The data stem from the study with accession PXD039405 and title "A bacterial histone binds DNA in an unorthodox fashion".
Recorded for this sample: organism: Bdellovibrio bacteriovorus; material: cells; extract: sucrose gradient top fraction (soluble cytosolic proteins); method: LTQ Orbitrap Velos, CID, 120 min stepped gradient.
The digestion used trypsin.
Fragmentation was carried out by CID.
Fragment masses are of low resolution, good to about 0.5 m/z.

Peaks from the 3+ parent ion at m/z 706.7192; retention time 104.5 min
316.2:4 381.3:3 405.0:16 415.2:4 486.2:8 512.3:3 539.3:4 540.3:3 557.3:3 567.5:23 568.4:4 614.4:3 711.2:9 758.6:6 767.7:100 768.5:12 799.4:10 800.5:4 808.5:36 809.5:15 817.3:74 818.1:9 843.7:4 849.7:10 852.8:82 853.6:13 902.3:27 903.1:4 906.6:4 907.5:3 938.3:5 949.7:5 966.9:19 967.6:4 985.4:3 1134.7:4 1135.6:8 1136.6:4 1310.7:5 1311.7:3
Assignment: GEEVAVLTDAPEVPPPITRK
ID confidence: 99%
Competing matches: none found
Formula: C94H156N24O31; Precursor error: -0.5 ppm; Share of listed intensity explained: 81%; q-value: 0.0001; Residues whose order the peaks leave open: G1-E2, D9-A10, P11-V13, P16-K20
Matched peaks: 316.2: b3; 405.0: y7++; 415.2: b4; 486.2: b5; 557.3: a6; 567.5: y10++; 614.4: y5; 711.2: y13++; 758.6: y14-H2O++; 767.7: y14++; 799.4: b8; 800.5: b8 isotope; 808.5: y7; 809.5: y7 isotope; 817.3: y15++; 852.8: y16++; 902.3: y17++; 966.9: y18++; 985.4: b10; 1310.7: b13; 1311.7: b13 isotope